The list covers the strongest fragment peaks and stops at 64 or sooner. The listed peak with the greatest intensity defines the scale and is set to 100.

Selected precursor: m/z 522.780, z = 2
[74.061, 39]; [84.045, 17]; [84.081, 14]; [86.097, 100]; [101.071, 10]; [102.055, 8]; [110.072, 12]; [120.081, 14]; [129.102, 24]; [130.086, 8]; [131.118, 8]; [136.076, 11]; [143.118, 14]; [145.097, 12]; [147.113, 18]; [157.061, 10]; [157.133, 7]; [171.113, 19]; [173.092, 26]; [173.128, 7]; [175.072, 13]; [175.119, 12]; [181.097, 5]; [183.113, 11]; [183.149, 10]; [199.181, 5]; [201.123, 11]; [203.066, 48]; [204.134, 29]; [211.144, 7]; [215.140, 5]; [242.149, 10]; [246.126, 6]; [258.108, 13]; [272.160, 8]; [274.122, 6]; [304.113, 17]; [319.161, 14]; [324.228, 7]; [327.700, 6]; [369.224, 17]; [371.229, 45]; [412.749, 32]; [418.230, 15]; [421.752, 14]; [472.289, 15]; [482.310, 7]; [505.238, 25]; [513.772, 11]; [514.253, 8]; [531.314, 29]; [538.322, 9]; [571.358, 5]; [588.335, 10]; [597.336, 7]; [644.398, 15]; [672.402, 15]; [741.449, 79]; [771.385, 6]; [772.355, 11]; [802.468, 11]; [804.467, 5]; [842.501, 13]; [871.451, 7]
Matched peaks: y1 = 147.113, y2 = 204.134, y3 = 319.161, y4 = 418.230, y5 = 531.314, y6 = 644.398, y7 = 741.449, y7++ = 371.229, y8 = 842.501, y8++ = 421.752, b2 = 203.066, b3 = 304.113, b5 = 514.253, y1-H2O = 129.102, y1-NH3 = 130.086, y8-H2O++ = 412.749, a2 = 175.072, precursor-H2O++ = 513.772, int PI-CO = 183.149, int PI = 211.144, int PIL = 324.228, int PILVD = 538.322, immonium T = 74.061, immonium K-NH3 = 84.081, immonium L/I = 86.097
Candidate peptides: {"SN(deam)TPILVDGK": "90%"}
Mods: deamidation on N2; Elemental formula: C45H77N11O17; Cleavages seen: 8 of 9; Protein: Glucose-6-phosphate isomerase (GPI, P06744); Organism: Homo sapiens

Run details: Organism: Homo sapiens. Experimental condition: material: glioblastoma cell line cells. The experiment used HCD for fragmentation.